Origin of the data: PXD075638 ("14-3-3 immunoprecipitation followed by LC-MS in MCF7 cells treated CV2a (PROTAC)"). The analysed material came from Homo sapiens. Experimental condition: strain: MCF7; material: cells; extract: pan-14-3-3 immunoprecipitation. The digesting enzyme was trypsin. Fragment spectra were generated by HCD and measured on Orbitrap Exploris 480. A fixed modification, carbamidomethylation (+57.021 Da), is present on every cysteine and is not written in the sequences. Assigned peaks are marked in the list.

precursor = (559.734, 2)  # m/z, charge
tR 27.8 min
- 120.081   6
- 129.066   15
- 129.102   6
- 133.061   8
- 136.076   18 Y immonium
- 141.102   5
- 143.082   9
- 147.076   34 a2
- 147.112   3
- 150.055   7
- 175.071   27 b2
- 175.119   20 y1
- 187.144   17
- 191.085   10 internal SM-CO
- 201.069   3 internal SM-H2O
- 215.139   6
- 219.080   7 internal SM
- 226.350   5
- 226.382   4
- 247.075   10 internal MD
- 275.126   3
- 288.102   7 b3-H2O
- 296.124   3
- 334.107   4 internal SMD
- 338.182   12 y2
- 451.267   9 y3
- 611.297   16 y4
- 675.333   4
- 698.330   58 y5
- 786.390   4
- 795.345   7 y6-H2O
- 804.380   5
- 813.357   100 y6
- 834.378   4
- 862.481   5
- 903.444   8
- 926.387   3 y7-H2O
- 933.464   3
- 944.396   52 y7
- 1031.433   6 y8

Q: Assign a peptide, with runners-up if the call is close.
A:
  SSMDSCLYR, probability 0.99

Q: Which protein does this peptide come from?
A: Protein TANC2 (TANC2, Q9HCD6), residues 219 to 227.

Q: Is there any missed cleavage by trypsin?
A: Zero.